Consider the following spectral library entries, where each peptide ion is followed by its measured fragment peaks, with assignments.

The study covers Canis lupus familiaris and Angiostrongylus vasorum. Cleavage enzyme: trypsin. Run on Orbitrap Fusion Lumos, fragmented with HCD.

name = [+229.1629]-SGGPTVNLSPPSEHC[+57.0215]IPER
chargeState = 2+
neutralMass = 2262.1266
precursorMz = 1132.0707
101.060   948
148.097   7055
175.119   3409 [y_1]
178.277   2191
186.153   714
227.103   853 [int(PE)]
230.170   6945 [tag ion]
289.207   1267 [a_1]
298.097   1110 [int(HC[+57.0215])]
317.202   2848 [b_1]
346.229   880 [a_2]
374.223   2639 [b_2]
384.187   1848 [y_3-NH3]
401.214   4891 [y_3]
403.250   1973 [a_3]
411.185   1530 [int(PPSE)]
412.219   765 [int(PTVN)]
431.245   3930 [b_3]
514.298   1112 [y_4]
520.252   877
528.298   837 [b_4]
548.246   1042 [int(PPSEH)]
565.273   741
585.319   857
601.350   3855 [a_5]
611.335   826 [b_5-H2O]
617.267   910
629.345   5439 [b_5]
674.328   1439 [y_5]
680.280   1495
700.418   3809 [a_6]
708.276   2182 [int(PPSEHC[+57.0215])]
710.399   785 [b_6-H2O]
728.413   4427 [b_6]
793.364   1855
811.387   4252 [y_6]
814.461   952 [a_7]
821.360   2026
842.456   8115 [b_7]
861.927   952
875.928   736
927.546   1498 [a_8]
955.540   3791 [b_8]
1014.577   1691 [a_9]
1024.562   1671 [b_9-H2O]
1042.572   5430 [b_9]
1047.455   817
1065.473   933
1123.564   1832 [parent-NH3 2+]
1124.515   1742 [y_9]
1204.543   1859 [y_10-NH3]
1221.566   8636 [y_10]
1222.569   10000 [y_10 isotope]
1308.599   3106 [y_11]
1309.601   4430 [y_11 isotope]
1421.682   1827 [y_12]
1422.686   1988 [y_12 isotope]
1453.755   730
1518.705   864 [y_13-NH3]
1535.727   2027 [y_13]
1536.726   3736 [y_13 isotope]
1635.795   1667
1833.891   1283
1947.932   1032
$$$$
Confidence in the match: 0.99